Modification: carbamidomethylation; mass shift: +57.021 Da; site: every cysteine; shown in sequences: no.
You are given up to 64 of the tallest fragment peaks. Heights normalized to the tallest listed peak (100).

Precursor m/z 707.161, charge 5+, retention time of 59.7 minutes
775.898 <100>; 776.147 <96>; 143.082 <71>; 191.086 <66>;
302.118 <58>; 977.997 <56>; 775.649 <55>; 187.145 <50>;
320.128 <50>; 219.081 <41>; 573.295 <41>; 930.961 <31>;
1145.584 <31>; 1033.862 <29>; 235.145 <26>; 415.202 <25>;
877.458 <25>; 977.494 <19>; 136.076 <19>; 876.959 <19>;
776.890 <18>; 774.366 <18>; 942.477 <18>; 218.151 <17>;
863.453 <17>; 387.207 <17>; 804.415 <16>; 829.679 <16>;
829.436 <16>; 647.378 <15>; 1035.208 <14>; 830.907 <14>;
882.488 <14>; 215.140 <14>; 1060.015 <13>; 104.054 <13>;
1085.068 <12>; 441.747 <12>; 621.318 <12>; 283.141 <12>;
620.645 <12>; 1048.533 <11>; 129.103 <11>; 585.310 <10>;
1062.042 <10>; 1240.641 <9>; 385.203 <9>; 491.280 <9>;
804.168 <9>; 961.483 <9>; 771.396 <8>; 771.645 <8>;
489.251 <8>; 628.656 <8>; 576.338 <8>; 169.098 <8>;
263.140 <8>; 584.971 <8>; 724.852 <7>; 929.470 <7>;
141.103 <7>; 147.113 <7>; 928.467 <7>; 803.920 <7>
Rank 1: SMTLPSYRPAPLVSGDLRENMAPANSEATKEAK - 0.90
Calculated monoisotopic mass: 3530.7498 Da; Matched intensity: 37%; Backbone bonds with an ion: 13 of 32; Taxon: Homo sapiens; Neutral mass: 3530.769 Da
Explained peaks: imm. M at 104.054; y1-18 at 129.103; imm. Y at 136.076; y1 at 147.113; a2 at 191.086; y2 at 218.151; b2 at 219.081; int(PAN) at 283.141; b3-18 at 302.118; b3 at 320.128; b4-18 at 415.202; y9^2 at 489.251; y11^2 at 573.295; y5 at 576.338; y17^3 at 620.645; y6 at 647.378; y8 at 863.453; y9 at 977.494; y29^3 at 1033.862; y10 at 1048.533; y20^2 at 1060.015; y11 at 1145.584

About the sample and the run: The material is from Homo sapiens. The sample: extract: whole proteome; method: triplex SILAC (light/medium/heavy), basic reversed-phase fractionation, Q Exactive; silac mix: light DMSO, medium lenalidomide 1 uM, heavy lenalidomide 10 uM; fraction: 13. The peptides come from proteins digested with trypsin. Fragmented by HCD.